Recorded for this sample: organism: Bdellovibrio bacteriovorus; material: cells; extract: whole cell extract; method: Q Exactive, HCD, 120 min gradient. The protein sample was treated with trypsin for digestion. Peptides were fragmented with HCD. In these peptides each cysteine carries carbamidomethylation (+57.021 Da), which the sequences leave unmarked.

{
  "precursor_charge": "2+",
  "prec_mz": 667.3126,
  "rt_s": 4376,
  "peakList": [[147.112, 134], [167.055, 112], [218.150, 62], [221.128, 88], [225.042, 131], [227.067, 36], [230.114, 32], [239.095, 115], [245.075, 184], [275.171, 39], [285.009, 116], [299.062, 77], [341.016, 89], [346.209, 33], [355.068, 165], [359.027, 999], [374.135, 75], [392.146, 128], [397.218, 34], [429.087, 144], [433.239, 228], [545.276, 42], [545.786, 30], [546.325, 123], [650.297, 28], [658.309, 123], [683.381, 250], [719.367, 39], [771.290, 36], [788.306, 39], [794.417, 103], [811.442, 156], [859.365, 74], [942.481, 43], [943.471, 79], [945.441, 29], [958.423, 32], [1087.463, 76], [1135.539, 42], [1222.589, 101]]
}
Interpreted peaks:
| m/z | ion |
|---|---|
| 147.112 | y1 |
| 218.150 | y2 |
| 227.067 | b2-H2O |
| 245.075 | b2 |
| 275.171 | y3 |
| 346.209 | y4 |
| 374.135 | b3-H2O |
| 392.146 | b3 |
| 397.218 | y8-H2O^2 |
| 433.239 | y5 |
| 545.276 | y10^2 |
| 546.325 | y6 |
| 658.309 | precursor-H2O^2 |
| 683.381 | y7 |
| 788.306 | b6 |
| 794.417 | y8-NH3 |
| 811.442 | y8 |
| 942.481 | y9 |
Top candidate: EDFMQHISAGAK
Chance of being right: 99%
Modified residues: none
Formula: C57H88N16O19S
Calculated monoisotopic mass: 1332.6132 Da
Precursor error: -1.9 ppm
Backbone bonds with an ion: 10 of 11
Protein: Glyceraldehyde-3-phosphate dehydrogenase (B9G79_13380, A0A1Z3NAJ6)
Residues: 103-114
Organism: Bdellovibrio bacteriovorus
Neutral mass: 1332.611 Da